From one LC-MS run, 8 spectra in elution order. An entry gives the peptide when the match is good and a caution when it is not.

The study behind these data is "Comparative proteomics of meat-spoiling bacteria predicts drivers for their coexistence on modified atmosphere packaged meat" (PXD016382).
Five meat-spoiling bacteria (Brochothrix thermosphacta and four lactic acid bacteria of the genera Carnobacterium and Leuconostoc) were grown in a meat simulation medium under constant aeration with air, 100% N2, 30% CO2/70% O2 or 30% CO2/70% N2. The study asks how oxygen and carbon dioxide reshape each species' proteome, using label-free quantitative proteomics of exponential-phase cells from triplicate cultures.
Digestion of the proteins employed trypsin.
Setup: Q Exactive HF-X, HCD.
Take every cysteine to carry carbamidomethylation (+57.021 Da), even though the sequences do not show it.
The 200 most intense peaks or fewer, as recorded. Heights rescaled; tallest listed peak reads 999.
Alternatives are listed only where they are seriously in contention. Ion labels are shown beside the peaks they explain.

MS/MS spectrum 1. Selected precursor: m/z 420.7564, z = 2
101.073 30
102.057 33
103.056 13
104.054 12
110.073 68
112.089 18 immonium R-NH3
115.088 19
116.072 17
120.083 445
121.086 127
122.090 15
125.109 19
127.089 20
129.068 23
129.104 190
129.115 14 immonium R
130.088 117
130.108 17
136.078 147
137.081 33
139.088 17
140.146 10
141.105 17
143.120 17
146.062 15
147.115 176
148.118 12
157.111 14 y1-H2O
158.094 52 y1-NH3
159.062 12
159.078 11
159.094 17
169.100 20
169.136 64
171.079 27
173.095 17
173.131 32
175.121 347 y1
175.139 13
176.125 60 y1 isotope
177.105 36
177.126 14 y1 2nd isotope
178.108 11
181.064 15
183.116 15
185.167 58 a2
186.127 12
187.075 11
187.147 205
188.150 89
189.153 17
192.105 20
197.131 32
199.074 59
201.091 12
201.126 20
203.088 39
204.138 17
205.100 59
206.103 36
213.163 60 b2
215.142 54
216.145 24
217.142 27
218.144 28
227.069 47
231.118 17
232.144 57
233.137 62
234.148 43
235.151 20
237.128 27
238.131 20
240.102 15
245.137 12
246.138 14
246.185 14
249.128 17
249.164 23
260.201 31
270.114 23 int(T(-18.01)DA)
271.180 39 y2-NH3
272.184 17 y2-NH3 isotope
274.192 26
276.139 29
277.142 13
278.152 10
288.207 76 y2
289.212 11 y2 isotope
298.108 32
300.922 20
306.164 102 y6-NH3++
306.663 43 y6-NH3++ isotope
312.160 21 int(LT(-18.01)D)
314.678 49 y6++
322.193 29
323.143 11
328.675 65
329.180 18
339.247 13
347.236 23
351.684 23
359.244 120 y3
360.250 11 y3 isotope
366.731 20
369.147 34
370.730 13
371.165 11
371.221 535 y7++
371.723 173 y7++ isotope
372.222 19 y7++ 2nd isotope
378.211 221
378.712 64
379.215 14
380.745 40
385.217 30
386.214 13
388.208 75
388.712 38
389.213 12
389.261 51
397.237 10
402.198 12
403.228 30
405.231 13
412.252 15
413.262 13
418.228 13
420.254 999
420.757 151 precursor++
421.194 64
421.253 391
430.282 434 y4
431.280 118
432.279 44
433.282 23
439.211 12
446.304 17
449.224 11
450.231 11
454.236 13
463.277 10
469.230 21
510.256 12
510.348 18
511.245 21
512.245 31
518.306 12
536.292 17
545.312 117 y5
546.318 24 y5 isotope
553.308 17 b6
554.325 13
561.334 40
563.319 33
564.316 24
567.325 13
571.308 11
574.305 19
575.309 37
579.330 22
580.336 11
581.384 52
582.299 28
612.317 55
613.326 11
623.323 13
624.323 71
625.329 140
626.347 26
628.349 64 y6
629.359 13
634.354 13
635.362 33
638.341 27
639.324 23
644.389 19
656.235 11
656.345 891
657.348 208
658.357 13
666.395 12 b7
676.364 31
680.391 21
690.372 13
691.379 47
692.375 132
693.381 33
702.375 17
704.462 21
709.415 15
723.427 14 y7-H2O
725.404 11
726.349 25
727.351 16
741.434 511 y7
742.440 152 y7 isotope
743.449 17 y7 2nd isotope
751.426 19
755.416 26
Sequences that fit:
- VLT(-18.01)DAAIR 90%

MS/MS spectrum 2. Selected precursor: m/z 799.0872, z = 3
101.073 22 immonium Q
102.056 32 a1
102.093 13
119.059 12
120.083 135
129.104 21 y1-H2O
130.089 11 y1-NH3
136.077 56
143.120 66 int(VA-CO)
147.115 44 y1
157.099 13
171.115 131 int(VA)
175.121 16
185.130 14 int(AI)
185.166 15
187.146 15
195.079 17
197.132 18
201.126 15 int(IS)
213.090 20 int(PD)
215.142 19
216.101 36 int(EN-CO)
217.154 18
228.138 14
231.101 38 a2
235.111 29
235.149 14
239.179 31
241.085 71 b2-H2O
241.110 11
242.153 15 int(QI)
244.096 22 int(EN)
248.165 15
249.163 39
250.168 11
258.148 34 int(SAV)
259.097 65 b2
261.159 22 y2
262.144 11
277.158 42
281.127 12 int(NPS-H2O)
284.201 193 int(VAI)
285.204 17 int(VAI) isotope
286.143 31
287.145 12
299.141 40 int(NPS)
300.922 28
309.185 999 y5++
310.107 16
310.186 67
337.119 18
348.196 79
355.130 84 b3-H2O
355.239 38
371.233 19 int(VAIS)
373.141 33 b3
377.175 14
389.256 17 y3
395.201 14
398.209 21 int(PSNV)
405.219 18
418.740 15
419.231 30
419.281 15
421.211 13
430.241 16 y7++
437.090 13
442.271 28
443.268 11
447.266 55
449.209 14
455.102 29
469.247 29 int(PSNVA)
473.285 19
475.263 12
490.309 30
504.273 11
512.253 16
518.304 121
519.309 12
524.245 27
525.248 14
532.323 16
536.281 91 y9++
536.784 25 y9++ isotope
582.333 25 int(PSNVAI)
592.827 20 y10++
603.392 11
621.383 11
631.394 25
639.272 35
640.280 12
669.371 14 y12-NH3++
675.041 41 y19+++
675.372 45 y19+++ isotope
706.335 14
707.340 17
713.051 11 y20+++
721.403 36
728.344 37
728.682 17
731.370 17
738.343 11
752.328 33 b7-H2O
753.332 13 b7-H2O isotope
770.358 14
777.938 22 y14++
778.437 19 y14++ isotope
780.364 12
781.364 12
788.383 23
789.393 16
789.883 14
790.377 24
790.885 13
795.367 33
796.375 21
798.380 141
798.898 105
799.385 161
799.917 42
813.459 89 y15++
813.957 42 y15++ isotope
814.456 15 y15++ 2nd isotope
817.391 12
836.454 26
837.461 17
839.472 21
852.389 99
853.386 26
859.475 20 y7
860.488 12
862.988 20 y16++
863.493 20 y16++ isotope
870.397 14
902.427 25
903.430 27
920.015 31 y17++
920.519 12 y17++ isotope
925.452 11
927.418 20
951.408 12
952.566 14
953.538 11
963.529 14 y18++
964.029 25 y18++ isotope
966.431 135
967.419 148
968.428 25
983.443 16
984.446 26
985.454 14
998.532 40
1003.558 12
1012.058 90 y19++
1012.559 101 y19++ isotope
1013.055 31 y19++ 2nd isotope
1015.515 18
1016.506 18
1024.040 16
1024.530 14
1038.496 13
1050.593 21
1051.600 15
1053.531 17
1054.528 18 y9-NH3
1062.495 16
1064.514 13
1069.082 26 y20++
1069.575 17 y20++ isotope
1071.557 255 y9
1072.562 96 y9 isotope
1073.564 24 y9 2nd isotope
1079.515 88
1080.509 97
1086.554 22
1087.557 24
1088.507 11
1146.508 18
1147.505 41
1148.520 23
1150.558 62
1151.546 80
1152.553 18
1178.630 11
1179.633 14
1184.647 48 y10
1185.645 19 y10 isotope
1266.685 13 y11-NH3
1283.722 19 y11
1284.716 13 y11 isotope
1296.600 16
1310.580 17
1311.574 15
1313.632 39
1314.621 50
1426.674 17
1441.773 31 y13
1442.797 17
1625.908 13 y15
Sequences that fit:
- EENPSNVAISAVIPDNQIDKNK 99%
Taxon: Carnobacterium maltaromaticum | Termini: one end was not made by the enzyme

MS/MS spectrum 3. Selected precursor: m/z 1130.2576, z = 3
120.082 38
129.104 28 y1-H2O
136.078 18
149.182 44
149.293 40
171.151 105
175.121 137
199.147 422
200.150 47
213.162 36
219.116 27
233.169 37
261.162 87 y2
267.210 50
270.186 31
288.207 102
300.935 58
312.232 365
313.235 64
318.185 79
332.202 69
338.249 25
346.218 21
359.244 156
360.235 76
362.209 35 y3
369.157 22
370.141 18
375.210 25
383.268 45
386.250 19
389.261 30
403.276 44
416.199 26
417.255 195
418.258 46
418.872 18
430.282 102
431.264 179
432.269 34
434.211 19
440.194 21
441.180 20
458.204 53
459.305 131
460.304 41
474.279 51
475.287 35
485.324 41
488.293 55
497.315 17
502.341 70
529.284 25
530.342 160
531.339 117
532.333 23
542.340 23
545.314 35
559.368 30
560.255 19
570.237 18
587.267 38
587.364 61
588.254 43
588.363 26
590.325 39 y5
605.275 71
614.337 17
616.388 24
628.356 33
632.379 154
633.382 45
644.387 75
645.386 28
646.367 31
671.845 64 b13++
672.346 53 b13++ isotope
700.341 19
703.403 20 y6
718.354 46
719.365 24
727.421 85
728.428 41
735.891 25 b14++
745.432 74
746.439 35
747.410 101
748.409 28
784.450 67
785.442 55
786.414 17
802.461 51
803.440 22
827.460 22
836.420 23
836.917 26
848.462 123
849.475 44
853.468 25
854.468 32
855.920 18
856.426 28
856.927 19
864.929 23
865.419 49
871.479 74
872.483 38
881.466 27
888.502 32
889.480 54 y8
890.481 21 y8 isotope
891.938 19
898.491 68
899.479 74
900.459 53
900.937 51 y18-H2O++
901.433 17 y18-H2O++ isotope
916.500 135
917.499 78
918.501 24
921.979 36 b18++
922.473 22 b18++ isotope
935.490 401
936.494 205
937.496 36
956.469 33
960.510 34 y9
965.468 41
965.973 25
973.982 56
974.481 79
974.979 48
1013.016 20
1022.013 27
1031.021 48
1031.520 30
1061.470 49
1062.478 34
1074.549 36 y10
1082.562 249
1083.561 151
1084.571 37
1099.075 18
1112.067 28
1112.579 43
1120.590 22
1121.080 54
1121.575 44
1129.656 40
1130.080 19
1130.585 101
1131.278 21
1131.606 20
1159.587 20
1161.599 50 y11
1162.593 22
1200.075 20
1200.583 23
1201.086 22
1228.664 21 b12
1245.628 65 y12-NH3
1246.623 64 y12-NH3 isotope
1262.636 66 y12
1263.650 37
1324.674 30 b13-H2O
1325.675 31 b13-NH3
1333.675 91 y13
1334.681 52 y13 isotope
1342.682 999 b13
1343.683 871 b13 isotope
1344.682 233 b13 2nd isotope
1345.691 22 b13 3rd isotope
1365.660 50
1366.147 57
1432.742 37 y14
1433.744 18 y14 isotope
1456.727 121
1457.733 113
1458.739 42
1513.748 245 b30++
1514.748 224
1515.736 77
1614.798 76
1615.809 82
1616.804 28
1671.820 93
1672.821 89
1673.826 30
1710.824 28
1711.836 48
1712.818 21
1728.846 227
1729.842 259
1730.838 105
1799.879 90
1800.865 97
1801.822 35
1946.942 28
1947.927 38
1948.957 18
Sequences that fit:
- TKLNTSAGNIDLNQVTGDLVATSNAGEIDLTNK via the M+1 peak 20%
- TKLNTSAGNIDLN(+0.98)QVTGDLVATSNAGEIDLTNK 20%
- TKLN(+0.98)TSAGNIDLNQVTGDLVATSNAGEIDLTNK 10%
- TKLNTSAGN(+0.98)IDLNQVTGDLVATSNAGEIDLTNK 5%

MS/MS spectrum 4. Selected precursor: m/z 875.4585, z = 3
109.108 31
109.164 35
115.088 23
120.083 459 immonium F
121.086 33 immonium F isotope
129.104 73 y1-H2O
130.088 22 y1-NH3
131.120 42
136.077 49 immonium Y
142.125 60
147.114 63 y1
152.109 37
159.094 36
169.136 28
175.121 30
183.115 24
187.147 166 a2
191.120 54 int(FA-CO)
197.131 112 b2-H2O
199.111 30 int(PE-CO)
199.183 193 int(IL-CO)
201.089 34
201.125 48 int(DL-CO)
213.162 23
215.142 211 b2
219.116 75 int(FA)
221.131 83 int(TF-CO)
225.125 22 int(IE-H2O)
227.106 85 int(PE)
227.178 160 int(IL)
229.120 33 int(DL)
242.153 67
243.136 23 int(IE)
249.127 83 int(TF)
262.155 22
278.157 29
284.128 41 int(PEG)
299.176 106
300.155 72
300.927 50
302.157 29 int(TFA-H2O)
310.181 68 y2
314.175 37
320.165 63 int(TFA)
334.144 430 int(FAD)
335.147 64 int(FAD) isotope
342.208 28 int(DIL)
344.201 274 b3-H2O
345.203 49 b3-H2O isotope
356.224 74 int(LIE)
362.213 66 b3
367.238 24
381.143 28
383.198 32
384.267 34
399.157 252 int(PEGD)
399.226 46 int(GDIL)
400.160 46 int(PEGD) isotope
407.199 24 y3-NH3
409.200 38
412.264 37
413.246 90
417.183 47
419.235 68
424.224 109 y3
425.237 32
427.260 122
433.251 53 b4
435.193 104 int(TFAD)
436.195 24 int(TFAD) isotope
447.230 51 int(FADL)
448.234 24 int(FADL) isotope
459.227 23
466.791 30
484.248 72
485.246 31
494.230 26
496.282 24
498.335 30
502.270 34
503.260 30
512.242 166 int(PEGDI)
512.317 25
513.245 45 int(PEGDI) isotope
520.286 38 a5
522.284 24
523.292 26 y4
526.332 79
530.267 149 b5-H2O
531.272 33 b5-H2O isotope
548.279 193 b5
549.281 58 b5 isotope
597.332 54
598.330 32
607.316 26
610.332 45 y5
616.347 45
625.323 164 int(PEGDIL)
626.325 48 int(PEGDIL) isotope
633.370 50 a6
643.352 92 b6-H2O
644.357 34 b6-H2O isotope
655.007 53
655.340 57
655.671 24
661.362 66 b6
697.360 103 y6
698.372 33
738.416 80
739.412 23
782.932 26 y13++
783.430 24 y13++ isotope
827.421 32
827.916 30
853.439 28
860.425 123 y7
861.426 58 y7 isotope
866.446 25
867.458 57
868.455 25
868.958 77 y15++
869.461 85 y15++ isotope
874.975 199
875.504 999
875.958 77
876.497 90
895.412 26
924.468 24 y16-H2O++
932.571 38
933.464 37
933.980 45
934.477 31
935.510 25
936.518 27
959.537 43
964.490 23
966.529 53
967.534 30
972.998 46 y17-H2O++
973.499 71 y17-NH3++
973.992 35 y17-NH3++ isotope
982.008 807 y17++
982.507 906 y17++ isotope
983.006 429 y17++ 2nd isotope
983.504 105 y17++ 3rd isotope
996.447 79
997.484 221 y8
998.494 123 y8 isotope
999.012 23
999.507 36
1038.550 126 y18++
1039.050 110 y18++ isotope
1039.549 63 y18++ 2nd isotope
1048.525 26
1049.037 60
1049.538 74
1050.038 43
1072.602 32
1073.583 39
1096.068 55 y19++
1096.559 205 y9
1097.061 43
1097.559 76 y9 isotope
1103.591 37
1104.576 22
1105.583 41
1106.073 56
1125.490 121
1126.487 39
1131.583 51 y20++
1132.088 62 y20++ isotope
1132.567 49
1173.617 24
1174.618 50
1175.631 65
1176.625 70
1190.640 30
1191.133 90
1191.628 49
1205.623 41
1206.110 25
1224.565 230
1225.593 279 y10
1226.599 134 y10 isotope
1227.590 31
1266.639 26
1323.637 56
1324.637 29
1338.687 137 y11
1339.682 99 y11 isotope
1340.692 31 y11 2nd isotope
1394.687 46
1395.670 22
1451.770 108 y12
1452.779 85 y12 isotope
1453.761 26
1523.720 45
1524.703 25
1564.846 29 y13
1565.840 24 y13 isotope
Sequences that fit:
- LTFADLPEGDILIEVHYSSVNYK via the M+1 peak 99%
Taxon: Carnobacterium maltaromaticum

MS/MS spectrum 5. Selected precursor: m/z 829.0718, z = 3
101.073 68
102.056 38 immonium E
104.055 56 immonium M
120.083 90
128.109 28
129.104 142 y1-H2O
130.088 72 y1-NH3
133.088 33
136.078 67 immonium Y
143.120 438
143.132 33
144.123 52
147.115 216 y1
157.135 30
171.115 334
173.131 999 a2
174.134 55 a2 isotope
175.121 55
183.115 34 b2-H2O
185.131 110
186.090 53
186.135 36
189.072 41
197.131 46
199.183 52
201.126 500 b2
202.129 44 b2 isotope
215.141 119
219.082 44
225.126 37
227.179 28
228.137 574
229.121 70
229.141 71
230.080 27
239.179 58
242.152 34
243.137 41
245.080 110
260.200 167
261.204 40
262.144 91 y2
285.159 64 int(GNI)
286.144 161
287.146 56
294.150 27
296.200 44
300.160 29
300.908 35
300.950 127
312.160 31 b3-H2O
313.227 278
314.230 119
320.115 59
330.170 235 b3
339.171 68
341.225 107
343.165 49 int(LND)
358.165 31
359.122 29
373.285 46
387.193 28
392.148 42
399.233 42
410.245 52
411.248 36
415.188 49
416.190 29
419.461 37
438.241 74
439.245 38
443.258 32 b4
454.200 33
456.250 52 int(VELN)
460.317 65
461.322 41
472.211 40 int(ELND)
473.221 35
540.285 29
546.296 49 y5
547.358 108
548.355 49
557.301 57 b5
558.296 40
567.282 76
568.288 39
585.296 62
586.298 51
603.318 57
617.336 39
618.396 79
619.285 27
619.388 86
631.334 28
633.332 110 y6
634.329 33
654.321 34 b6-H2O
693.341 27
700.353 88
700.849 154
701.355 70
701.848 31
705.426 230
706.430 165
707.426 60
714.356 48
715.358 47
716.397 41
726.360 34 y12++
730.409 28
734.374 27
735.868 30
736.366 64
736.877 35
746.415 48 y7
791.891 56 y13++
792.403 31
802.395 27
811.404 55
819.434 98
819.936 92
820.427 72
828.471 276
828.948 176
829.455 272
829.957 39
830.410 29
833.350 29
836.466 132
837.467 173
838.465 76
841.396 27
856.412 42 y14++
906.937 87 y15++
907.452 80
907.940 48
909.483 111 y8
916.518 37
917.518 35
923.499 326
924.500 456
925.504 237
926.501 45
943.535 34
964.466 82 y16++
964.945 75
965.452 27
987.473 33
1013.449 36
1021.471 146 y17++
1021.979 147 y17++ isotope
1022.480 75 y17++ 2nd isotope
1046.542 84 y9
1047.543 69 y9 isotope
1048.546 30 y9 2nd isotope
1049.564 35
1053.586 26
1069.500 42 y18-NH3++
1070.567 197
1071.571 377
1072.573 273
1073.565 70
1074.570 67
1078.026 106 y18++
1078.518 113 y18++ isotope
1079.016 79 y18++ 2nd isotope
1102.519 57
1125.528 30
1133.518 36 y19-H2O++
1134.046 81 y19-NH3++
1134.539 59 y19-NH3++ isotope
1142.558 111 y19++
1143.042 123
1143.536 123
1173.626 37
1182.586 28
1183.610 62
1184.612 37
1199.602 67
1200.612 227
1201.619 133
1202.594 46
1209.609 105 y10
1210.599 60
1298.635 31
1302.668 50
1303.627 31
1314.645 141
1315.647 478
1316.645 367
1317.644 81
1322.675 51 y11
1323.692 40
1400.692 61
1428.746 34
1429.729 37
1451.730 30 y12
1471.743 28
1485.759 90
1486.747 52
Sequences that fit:
- TVELNDTEMEIYHYISGNIDK via the M+1 peak 99%
Taxon: Carnobacterium maltaromaticum

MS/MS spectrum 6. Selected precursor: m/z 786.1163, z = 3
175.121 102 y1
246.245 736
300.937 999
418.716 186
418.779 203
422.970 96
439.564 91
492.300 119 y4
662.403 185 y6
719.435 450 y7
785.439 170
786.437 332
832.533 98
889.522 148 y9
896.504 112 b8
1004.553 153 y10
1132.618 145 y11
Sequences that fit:
- KELTPLVDEVVQDGLGGIFGIR via the M+1 peak 45%
- KEITPLVDEVVQDGLGGIFGIR via the M+1 peak 45%

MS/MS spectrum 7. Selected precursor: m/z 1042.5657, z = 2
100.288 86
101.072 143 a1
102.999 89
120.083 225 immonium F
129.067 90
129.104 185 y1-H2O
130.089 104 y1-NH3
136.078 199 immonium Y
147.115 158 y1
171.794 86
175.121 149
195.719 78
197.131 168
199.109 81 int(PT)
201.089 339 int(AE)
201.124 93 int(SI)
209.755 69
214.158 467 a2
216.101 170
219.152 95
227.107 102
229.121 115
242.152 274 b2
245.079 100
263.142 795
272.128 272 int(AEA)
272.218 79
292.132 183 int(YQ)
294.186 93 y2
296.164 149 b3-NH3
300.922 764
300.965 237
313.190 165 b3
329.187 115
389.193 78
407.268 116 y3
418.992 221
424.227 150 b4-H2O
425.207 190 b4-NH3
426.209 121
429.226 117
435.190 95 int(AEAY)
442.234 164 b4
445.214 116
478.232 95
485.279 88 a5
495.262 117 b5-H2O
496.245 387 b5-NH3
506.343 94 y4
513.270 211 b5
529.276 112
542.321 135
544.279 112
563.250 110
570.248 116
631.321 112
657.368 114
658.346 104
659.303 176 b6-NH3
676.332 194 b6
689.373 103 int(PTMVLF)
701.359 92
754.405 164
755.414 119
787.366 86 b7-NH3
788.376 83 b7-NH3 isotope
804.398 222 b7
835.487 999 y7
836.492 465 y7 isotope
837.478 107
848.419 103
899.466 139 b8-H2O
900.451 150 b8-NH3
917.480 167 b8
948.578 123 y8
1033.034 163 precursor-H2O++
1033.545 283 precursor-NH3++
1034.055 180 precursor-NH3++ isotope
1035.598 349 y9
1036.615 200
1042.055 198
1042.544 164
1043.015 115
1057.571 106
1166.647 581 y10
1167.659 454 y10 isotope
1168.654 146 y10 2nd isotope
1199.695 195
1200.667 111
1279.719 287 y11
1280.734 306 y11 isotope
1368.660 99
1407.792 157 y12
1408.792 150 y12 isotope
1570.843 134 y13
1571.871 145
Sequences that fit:
- QIAEAYQIMSIPTMVLFK via the M+1 peak 99%
Taxon: Carnobacterium maltaromaticum

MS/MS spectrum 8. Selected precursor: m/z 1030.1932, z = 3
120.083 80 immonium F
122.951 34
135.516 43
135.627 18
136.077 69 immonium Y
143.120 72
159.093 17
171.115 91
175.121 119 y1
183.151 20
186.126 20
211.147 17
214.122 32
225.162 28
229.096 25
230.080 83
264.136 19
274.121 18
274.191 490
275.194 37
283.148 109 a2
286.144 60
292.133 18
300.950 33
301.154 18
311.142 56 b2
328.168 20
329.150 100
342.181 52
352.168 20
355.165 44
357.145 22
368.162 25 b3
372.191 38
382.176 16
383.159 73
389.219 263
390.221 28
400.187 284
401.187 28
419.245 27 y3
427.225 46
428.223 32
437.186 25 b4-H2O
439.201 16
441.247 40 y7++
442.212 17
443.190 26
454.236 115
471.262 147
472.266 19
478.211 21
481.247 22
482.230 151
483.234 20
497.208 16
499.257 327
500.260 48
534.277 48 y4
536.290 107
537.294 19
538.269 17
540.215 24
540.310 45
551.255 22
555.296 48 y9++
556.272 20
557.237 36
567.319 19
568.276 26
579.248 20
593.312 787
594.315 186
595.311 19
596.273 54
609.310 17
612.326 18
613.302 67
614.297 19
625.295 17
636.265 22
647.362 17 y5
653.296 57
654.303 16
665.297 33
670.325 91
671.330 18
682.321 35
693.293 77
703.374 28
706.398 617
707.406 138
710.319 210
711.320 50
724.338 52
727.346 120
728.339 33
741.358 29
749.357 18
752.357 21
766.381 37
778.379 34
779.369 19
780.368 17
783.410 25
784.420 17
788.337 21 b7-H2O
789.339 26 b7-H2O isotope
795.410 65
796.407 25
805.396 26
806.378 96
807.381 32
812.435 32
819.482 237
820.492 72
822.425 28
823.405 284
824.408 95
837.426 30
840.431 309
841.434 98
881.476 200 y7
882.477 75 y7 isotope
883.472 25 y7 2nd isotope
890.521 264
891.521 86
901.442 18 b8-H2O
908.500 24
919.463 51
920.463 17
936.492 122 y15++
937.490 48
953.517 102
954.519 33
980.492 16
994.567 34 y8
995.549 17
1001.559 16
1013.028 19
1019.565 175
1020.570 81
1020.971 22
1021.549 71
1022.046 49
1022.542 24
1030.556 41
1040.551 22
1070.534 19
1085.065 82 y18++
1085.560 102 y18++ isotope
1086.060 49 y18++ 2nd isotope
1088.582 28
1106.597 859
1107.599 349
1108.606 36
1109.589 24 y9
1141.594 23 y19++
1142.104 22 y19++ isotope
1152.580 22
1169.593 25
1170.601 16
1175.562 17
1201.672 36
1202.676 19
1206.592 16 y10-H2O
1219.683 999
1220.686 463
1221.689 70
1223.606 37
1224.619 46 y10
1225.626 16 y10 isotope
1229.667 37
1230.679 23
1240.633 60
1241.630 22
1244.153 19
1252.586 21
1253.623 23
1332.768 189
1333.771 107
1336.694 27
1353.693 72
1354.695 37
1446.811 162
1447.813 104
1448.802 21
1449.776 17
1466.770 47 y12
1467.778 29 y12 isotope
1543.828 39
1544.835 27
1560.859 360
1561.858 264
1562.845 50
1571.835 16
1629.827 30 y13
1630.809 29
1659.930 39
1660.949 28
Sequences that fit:
- FYGSFGFLPISEIYLEDDIPHIDMLR via the M+1 peak 90%
Taxon: Carnobacterium maltaromaticum